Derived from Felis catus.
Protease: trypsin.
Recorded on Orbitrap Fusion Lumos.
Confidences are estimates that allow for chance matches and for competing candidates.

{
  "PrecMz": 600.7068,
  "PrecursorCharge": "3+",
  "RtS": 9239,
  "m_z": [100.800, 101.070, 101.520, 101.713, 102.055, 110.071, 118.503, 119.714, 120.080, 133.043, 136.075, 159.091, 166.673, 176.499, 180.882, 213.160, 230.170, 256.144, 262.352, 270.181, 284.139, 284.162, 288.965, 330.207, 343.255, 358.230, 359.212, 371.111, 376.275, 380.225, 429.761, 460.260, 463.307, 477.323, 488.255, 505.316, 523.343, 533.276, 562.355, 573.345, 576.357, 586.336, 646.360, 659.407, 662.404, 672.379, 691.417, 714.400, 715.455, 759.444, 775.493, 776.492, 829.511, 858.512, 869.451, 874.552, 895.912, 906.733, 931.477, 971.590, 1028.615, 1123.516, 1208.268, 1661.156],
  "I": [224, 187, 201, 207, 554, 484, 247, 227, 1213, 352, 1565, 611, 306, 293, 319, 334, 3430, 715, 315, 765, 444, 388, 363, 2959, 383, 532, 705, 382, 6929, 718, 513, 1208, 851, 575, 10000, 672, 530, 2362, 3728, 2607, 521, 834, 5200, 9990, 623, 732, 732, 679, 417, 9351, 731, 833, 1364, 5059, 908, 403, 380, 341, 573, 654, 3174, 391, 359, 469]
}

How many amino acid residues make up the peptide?
It has 12 residues.

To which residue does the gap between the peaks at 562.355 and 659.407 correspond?
The residue mass of proline (P) is 97.053, which matches the gap of 97.052.

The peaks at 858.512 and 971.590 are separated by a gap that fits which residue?
The two peaks differ by 113.078; this matches leucine or isoleucine (L/I), residue mass 113.084.

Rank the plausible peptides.
[+229.1629]-TSDLIVLGLPWK[+229.1629], probability 99%

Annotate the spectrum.
376.275 (y1+); 562.355 (y2+); 659.407 (y3+); 330.207 (y3++); 829.511 (y5+); 533.276 (b3+); 646.360 (b4+); 759.444 (b5+); 858.512 (b6+); 971.590 (b7+); 1028.615 (b8+); 213.160 (int(IV)); 256.144 (int(PW-CO)); 270.181 (int(VLG)); 284.139 (int(PW)); 159.091 (W immonium); 230.170 (cleaved tag)

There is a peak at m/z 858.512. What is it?
The ion observed at m/z 858.512 is b6+. It represents the first 6 residues (TSDLIV), charge 1+.

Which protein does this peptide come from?
TAR DNA-binding protein 43 (TARDBP, A0ABI8AKF2), residues 103 to 114.